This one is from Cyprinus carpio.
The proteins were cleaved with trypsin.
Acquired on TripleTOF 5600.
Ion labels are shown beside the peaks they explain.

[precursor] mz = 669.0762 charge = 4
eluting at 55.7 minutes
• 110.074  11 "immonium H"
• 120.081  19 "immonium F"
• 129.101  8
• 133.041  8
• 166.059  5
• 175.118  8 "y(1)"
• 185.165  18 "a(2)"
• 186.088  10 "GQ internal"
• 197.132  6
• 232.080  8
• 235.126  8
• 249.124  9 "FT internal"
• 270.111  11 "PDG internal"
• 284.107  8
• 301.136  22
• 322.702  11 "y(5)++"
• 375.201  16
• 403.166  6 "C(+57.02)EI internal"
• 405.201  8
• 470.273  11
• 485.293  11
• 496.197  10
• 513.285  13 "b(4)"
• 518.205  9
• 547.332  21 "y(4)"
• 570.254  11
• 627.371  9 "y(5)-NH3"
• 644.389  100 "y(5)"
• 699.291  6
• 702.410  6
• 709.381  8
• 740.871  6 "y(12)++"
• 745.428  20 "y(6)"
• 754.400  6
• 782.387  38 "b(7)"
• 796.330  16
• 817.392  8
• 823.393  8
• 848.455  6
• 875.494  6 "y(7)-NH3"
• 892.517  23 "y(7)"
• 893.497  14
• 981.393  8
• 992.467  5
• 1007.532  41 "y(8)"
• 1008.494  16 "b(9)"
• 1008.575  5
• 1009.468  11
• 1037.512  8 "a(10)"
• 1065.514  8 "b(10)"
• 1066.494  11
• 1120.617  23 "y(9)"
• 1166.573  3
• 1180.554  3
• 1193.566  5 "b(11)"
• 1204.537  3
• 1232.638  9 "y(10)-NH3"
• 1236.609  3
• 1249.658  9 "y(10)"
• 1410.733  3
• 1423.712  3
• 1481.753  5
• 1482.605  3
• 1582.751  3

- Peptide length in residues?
  23 residues in total.

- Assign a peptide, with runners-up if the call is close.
  VIYHPDGPEGQAC(+57.02)EIDFTPPFKR (prob. 0.99)

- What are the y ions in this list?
  y1, y4, y5, y6, y7, y8, y9, y10 and y12.

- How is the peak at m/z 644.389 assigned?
  m/z: 644.389 | Ion: y(5) | Description: the last 5 residues (PPFKR), charge 1+

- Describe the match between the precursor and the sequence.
  Calculation gives m/z 669.0746, hence an error of +2.4 ppm.

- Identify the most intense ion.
  m/z 644.389 is identified as y(5), representing the last 5 residues (PPFKR), charge 1+.